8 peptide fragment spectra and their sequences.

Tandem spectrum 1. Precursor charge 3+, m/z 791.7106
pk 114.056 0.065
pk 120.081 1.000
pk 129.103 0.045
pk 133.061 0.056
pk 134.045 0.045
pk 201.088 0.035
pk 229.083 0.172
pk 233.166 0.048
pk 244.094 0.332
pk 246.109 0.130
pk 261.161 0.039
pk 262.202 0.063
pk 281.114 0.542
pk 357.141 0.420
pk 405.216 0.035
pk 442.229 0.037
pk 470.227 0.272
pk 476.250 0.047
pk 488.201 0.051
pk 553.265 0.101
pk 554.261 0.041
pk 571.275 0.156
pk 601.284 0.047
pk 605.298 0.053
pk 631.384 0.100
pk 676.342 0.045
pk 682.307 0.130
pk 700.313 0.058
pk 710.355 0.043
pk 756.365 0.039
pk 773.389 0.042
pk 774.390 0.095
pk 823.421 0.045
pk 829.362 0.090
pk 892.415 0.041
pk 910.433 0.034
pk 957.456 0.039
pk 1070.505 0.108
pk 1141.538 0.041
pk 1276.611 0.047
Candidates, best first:
#1 [Acetyl]-ADQLTEEQIAEFKEAFSLFD [99%]
Theoretical neutral mass: 2372.1060 Da
Mass error: +1.7 ppm
Measured neutral mass: 2372.110 Da
Peak labels:
pk 114.056 0.065 = b1
pk 120.081 1.000 = Imm-F
pk 129.103 0.045 = none
pk 133.061 0.056 = none
pk 134.045 0.045 = y1
pk 201.088 0.035 = a2
pk 229.083 0.172 = b2
pk 233.166 0.048 = LF-CO internal
pk 244.094 0.332 = DQ internal
pk 246.109 0.130 = none
pk 261.161 0.039 = LF internal
pk 262.202 0.063 = none
pk 281.114 0.542 = y2
pk 357.141 0.420 = b3
pk 405.216 0.035 = EFK internal
pk 442.229 0.037 = a4
pk 470.227 0.272 = b4
pk 476.250 0.047 = AEFK internal
pk 488.201 0.051 = TEEQ internal
pk 553.265 0.101 = b5-H2O
pk 554.261 0.041 = none
pk 571.275 0.156 = b5
pk 601.284 0.047 = none
pk 605.298 0.053 = none
pk 631.384 0.100 = none
pk 676.342 0.045 = none
pk 682.307 0.130 = b6-H2O
pk 700.313 0.058 = b6
pk 710.355 0.043 = none
pk 756.365 0.039 = none
pk 773.389 0.042 = none
pk 774.390 0.095 = none
pk 823.421 0.045 = none
pk 829.362 0.090 = b7
pk 892.415 0.041 = none
pk 910.433 0.034 = none
pk 957.456 0.039 = none
pk 1070.505 0.108 = b9
pk 1141.538 0.041 = b10
pk 1276.611 0.047 = none

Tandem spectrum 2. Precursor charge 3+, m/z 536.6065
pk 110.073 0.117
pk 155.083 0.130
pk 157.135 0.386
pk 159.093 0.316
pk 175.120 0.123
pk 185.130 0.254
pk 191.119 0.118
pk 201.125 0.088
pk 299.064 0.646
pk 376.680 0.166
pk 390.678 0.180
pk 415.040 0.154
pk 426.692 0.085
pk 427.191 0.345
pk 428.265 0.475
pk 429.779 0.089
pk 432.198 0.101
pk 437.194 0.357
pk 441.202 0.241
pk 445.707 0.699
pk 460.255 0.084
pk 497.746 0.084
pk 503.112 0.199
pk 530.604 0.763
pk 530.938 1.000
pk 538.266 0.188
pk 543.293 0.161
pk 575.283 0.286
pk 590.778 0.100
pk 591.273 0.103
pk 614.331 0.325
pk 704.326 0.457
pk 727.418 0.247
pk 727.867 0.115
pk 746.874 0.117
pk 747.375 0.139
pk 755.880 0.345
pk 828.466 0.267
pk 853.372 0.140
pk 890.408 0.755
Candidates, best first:
#1 PGSNTWHTLADGPVR [99%]
Theoretical neutral mass: 1606.7852 Da
Mass error: +7.7 ppm
Protein: Kelch-like protein 22 (KLHL22, Q53GT1)
Measured neutral mass: 1606.798 Da
Peak labels:
pk 110.073 0.117 = Imm-H
pk 155.083 0.130 = b2
pk 157.135 0.386 = none
pk 159.093 0.316 = Imm-W
pk 175.120 0.123 = y1
pk 185.130 0.254 = none
pk 191.119 0.118 = none
pk 201.125 0.088 = none
pk 299.064 0.646 = none
pk 376.680 0.166 = none
pk 390.678 0.180 = b7++
pk 415.040 0.154 = none
pk 426.692 0.085 = none
pk 427.191 0.345 = none
pk 428.265 0.475 = y4
pk 429.779 0.089 = none
pk 432.198 0.101 = b8-H2O++
pk 437.194 0.357 = none
pk 441.202 0.241 = b8++
pk 445.707 0.699 = none
pk 460.255 0.084 = none
pk 497.746 0.084 = b9++
pk 503.112 0.199 = none
pk 530.604 0.763 = parent-H2O+++
pk 530.938 1.000 = parent-H2O+++ 13C
pk 538.266 0.188 = none
pk 543.293 0.161 = y5
pk 575.283 0.286 = none
pk 590.778 0.100 = b11++
pk 591.273 0.103 = none
pk 614.331 0.325 = y6
pk 704.326 0.457 = none
pk 727.418 0.247 = y7
pk 727.867 0.115 = none
pk 746.874 0.117 = y14-H2O++
pk 747.375 0.139 = y14-H2O++ 13C
pk 755.880 0.345 = y14++
pk 828.466 0.267 = y8
pk 853.372 0.140 = none
pk 890.408 0.755 = none

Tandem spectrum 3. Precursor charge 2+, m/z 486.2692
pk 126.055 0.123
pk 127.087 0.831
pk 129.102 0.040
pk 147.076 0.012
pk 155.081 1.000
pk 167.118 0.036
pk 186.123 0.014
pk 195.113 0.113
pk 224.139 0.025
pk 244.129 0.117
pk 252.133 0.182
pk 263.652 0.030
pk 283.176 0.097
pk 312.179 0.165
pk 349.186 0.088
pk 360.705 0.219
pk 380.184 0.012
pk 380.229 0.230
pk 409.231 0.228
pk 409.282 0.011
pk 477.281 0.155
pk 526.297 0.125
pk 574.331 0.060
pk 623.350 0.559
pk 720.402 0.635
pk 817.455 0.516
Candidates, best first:
#1 GPPPPPGQPK [90%]
Theoretical neutral mass: 970.5236 Da
Mass error: +0.2 ppm
Measured neutral mass: 970.524 Da
Peak labels:
pk 126.055 0.123 = none
pk 127.087 0.831 = a2
pk 129.102 0.040 = y1-H2O
pk 147.076 0.012 = none
pk 155.081 1.000 = b2
pk 167.118 0.036 = PP-CO internal
pk 186.123 0.014 = none
pk 195.113 0.113 = PP internal
pk 224.139 0.025 = a3
pk 244.129 0.117 = none
pk 252.133 0.182 = b3
pk 263.652 0.030 = y5++
pk 283.176 0.097 = none
pk 312.179 0.165 = y6++
pk 349.186 0.088 = b4
pk 360.705 0.219 = y7++
pk 380.184 0.012 = none
pk 380.229 0.230 = none
pk 409.231 0.228 = y8++
pk 409.282 0.011 = none
pk 477.281 0.155 = none
pk 526.297 0.125 = y5
pk 574.331 0.060 = none
pk 623.350 0.559 = y6
pk 720.402 0.635 = y7
pk 817.455 0.516 = y8

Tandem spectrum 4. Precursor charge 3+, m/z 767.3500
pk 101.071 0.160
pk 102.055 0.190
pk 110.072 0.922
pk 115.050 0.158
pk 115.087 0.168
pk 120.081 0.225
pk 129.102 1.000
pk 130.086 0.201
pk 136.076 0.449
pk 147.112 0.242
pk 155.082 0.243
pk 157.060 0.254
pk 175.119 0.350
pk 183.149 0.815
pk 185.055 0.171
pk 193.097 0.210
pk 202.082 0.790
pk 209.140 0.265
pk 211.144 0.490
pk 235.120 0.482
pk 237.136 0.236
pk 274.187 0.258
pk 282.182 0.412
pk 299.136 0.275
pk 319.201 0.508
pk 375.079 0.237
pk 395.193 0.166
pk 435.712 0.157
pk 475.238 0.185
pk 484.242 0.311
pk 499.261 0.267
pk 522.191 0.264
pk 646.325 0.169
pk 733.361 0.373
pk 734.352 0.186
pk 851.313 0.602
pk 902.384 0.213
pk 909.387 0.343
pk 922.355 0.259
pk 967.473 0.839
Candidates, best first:
#1 SNPLAPDGHDVDDPHSFHQSK [90%]
Theoretical neutral mass: 2299.0254 Da
Mass error: +1.2 ppm
Protein: Protein Red (IK, Q13123)
Measured neutral mass: 2299.028 Da
Peak labels:
pk 101.071 0.160 = Imm-Q
pk 102.055 0.190 = none
pk 110.072 0.922 = Imm-H
pk 115.050 0.158 = none
pk 115.087 0.168 = none
pk 120.081 0.225 = Imm-F
pk 129.102 1.000 = y1-H2O
pk 130.086 0.201 = y1-NH3
pk 136.076 0.449 = none
pk 147.112 0.242 = y1
pk 155.082 0.243 = none
pk 157.060 0.254 = none
pk 175.119 0.350 = none
pk 183.149 0.815 = PL-CO internal
pk 185.055 0.171 = b2-NH3
pk 193.097 0.210 = none
pk 202.082 0.790 = b2
pk 209.140 0.265 = none
pk 211.144 0.490 = PL internal
pk 235.120 0.482 = PH internal
pk 237.136 0.236 = none
pk 274.187 0.258 = none
pk 282.182 0.412 = PLA internal
pk 299.136 0.275 = b3
pk 319.201 0.508 = none
pk 375.079 0.237 = none
pk 395.193 0.166 = b4-NH3
pk 435.712 0.157 = y7++
pk 475.238 0.185 = y8-H2O++
pk 484.242 0.311 = y8++
pk 499.261 0.267 = y4
pk 522.191 0.264 = PDGHD internal
pk 646.325 0.169 = y5
pk 733.361 0.373 = y6
pk 734.352 0.186 = b8-H2O
pk 851.313 0.602 = none
pk 902.384 0.213 = none
pk 909.387 0.343 = y16++
pk 922.355 0.259 = none
pk 967.473 0.839 = y8

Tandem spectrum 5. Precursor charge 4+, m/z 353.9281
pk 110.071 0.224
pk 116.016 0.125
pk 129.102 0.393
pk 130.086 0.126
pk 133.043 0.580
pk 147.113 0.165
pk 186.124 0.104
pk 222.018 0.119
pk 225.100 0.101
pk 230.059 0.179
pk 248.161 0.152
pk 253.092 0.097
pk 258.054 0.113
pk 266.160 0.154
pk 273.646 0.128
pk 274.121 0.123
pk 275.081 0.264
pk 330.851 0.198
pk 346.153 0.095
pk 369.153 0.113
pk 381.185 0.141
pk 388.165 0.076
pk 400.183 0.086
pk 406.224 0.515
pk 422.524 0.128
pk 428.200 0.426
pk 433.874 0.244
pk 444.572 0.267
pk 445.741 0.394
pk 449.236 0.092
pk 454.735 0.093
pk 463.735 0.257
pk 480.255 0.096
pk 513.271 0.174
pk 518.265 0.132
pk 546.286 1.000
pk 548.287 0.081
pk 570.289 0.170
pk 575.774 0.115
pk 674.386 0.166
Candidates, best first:
#1 IC[Carbamidomethyl]NVN[Deamidated]HKPSNTK [98%]
Theoretical neutral mass: 1411.6878 Da
Mass error: -3.2 ppm
Measured neutral mass: 1411.683 Da
Peak labels:
pk 110.071 0.224 = Imm-H
pk 116.016 0.125 = none
pk 129.102 0.393 = y1-H2O
pk 130.086 0.126 = y1-NH3
pk 133.043 0.580 = Imm-C(cam)
pk 147.113 0.165 = y1
pk 186.124 0.104 = none
pk 222.018 0.119 = none
pk 225.100 0.101 = N[Deamidated]H-CO internal
pk 230.059 0.179 = none
pk 248.161 0.152 = y2
pk 253.092 0.097 = N[Deamidated]H internal
pk 258.054 0.113 = none
pk 266.160 0.154 = HK internal
pk 273.646 0.128 = y5++
pk 274.121 0.123 = b2
pk 275.081 0.264 = C[Carbamidomethyl]N internal
pk 330.851 0.198 = none
pk 346.153 0.095 = none
pk 369.153 0.113 = none
pk 381.185 0.141 = N[Deamidated]HK internal
pk 388.165 0.076 = b3
pk 400.183 0.086 = PSNT internal
pk 406.224 0.515 = y7++
pk 422.524 0.128 = none
pk 428.200 0.426 = none
pk 433.874 0.244 = y11+++
pk 444.572 0.267 = none
pk 445.741 0.394 = none
pk 449.236 0.092 = y4
pk 454.735 0.093 = y8-H2O++
pk 463.735 0.257 = y8++
pk 480.255 0.096 = VN[Deamidated]HK internal
pk 513.271 0.174 = y9++
pk 518.265 0.132 = none
pk 546.286 1.000 = y5
pk 548.287 0.081 = none
pk 570.289 0.170 = y10++
pk 575.774 0.115 = none
pk 674.386 0.166 = y6

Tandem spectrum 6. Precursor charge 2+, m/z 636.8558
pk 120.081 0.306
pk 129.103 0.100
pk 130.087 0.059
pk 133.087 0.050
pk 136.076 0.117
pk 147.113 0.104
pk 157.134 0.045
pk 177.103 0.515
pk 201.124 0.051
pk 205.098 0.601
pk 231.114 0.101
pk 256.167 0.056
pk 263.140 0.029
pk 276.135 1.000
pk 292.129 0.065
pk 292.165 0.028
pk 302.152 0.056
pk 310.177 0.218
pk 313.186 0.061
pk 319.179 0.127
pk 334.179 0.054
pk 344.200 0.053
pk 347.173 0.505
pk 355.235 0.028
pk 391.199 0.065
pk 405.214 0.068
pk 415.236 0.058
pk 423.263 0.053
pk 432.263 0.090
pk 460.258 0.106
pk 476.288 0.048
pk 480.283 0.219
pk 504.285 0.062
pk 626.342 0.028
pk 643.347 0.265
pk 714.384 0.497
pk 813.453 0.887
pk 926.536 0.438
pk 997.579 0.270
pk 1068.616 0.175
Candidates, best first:
#1 GFAAIVAYGLYK [99%]
Theoretical neutral mass: 1271.6914 Da
Mass error: +4.4 ppm
Protein: HIG1 domain family member 1A, mitochondrial (HIGD1A, Q9Y241)
Measured neutral mass: 1271.697 Da
Peak labels:
pk 120.081 0.306 = Imm-F
pk 129.103 0.100 = y1-H2O
pk 130.087 0.059 = y1-NH3
pk 133.087 0.050 = none
pk 136.076 0.117 = Imm-Y
pk 147.113 0.104 = y1
pk 157.134 0.045 = none
pk 177.103 0.515 = a2
pk 201.124 0.051 = none
pk 205.098 0.601 = b2
pk 231.114 0.101 = none
pk 256.167 0.056 = AAI internal
pk 263.140 0.029 = none
pk 276.135 1.000 = b3
pk 292.129 0.065 = AYG internal
pk 292.165 0.028 = y2-H2O
pk 302.152 0.056 = none
pk 310.177 0.218 = y2
pk 313.186 0.061 = none
pk 319.179 0.127 = a4
pk 334.179 0.054 = VAY internal
pk 344.200 0.053 = none
pk 347.173 0.505 = b4
pk 355.235 0.028 = AAIV internal
pk 391.199 0.065 = VAYG internal
pk 405.214 0.068 = AYGL internal
pk 415.236 0.058 = none
pk 423.263 0.053 = y3
pk 432.263 0.090 = a5
pk 460.258 0.106 = b5
pk 476.288 0.048 = none
pk 480.283 0.219 = y4
pk 504.285 0.062 = none
pk 626.342 0.028 = none
pk 643.347 0.265 = y5
pk 714.384 0.497 = y6
pk 813.453 0.887 = y7
pk 926.536 0.438 = y8
pk 997.579 0.270 = y9
pk 1068.616 0.175 = y10

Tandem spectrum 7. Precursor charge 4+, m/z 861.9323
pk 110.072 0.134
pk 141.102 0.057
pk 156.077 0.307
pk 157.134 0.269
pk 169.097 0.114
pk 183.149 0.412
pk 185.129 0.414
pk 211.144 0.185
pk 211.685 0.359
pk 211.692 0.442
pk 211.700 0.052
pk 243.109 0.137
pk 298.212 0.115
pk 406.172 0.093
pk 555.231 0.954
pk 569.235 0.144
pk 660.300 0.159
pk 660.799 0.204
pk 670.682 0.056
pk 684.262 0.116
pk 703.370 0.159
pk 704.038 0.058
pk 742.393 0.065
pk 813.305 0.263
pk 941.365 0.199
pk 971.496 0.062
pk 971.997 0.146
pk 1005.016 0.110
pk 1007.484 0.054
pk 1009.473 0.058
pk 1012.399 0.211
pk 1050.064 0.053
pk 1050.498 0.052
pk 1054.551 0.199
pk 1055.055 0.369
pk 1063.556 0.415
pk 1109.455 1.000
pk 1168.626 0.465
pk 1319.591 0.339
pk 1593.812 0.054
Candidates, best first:
#1 LALEQQQWLHAHHPLHSVPLPAQEDYYSH [90%]
Theoretical neutral mass: 3443.6800 Da
Mass error: +5.8 ppm
Protein: Atrophin-1 (ATN1, P54259)
Measured neutral mass: 3443.700 Da
Peak labels:
pk 110.072 0.134 = Imm-H
pk 141.102 0.057 = PA-CO internal
pk 156.077 0.307 = y1
pk 157.134 0.269 = a2
pk 169.097 0.114 = PA internal
pk 183.149 0.412 = PL-CO internal
pk 185.129 0.414 = b2
pk 211.144 0.185 = PL internal
pk 211.685 0.359 = none
pk 211.692 0.442 = none
pk 211.700 0.052 = none
pk 243.109 0.137 = y2
pk 298.212 0.115 = b3
pk 406.172 0.093 = y3
pk 555.231 0.954 = y9++
pk 569.235 0.144 = y4
pk 660.300 0.159 = y11++
pk 660.799 0.204 = y11++ 13C
pk 670.682 0.056 = none
pk 684.262 0.116 = y5
pk 703.370 0.159 = none
pk 704.038 0.058 = none
pk 742.393 0.065 = none
pk 813.305 0.263 = y6
pk 941.365 0.199 = y7
pk 971.496 0.062 = none
pk 971.997 0.146 = none
pk 1005.016 0.110 = b17-H2O++
pk 1007.484 0.054 = none
pk 1009.473 0.058 = none
pk 1012.399 0.211 = y8
pk 1050.064 0.053 = none
pk 1050.498 0.052 = none
pk 1054.551 0.199 = b18-H2O++
pk 1055.055 0.369 = b18-H2O++ 13C
pk 1063.556 0.415 = b18++
pk 1109.455 1.000 = y9
pk 1168.626 0.465 = b20++
pk 1319.591 0.339 = y11
pk 1593.812 0.054 = none

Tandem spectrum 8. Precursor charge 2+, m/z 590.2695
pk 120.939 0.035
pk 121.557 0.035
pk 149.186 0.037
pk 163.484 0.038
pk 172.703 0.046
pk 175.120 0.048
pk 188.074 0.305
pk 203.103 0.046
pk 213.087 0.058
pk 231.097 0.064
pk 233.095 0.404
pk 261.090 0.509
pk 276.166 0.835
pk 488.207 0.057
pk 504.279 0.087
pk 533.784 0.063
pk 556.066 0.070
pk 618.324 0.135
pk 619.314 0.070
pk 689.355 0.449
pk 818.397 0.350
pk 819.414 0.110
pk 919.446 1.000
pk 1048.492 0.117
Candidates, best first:
#1 METEANLDTR [99%]
Theoretical neutral mass: 1178.5238 Da
Mass error: +0.6 ppm
Protein: Telomeric repeat-binding factor 1 (TERF1, P54274)
Measured neutral mass: 1178.524 Da
Peak labels:
pk 120.939 0.035 = none
pk 121.557 0.035 = none
pk 149.186 0.037 = none
pk 163.484 0.038 = none
pk 172.703 0.046 = none
pk 175.120 0.048 = y1
pk 188.074 0.305 = none
pk 203.103 0.046 = ET-CO internal
pk 213.087 0.058 = ET-H2O internal
pk 231.097 0.064 = ET internal
pk 233.095 0.404 = a2
pk 261.090 0.509 = b2
pk 276.166 0.835 = y2
pk 488.207 0.057 = none
pk 504.279 0.087 = y4
pk 533.784 0.063 = none
pk 556.066 0.070 = none
pk 618.324 0.135 = y5
pk 619.314 0.070 = none
pk 689.355 0.449 = y6
pk 818.397 0.350 = y7
pk 819.414 0.110 = none
pk 919.446 1.000 = y8
pk 1048.492 0.117 = y9

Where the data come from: Sample: Homo sapiens. Note that fragmentation was by HCD.